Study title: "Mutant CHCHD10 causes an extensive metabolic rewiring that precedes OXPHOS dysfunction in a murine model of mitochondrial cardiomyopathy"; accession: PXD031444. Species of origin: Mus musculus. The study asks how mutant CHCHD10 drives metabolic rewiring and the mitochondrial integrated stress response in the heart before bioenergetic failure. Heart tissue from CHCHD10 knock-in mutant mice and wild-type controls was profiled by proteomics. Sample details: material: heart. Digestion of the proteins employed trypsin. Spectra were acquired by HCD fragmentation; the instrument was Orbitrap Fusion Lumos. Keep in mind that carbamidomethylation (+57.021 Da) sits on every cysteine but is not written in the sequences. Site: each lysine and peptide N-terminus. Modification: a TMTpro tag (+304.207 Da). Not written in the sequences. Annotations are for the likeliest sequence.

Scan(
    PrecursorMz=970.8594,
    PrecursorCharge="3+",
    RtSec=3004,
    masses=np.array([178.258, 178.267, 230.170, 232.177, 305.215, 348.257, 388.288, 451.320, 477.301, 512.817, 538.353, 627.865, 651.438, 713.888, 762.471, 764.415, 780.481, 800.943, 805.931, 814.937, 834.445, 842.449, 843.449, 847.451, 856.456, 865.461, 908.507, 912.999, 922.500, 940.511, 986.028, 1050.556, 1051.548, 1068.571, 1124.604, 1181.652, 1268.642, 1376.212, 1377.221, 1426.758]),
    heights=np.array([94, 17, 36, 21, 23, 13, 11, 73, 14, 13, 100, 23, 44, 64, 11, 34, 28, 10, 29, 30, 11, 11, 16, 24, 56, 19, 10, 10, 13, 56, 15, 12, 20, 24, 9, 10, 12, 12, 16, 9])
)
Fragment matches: y1 at 451.320, y2 at 538.353, y3 at 651.438, y4 at 780.481, y5 at 940.511, y6 at 1068.571, y7 at 1181.652, b3++ at 477.301, b4++ at 512.817, b6++ at 627.865, b8 at 1426.758, b8++ at 713.888, b9++ at 764.415, b10++ at 814.937, b11++ at 865.461, b13++ at 986.028, y4-H2O at 762.471, y5-H2O at 922.500, y6-H2O at 1050.556, y6-NH3 at 1051.548, b10-H2O++ at 805.931, b11-H2O++ at 856.456, b12-H2O++ at 912.999, intact tag at 305.215
Putative IDs:
1. SKEATEGDTTTLQCELSK (confident)
PTMs: only the fixed ones
Chemical formula: C104[13C]21H211N25[15N]6O44S
Theoretical neutral mass: 2909.5474 Da
Precursor mass error: +3.1 ppm
Bonds covered: 13 of 17
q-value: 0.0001
Protein's organism: Mus musculus
Observed mass: 2909.556 Da
Residues whose order the peaks leave open: S1-E3, T5-E6, G7-D8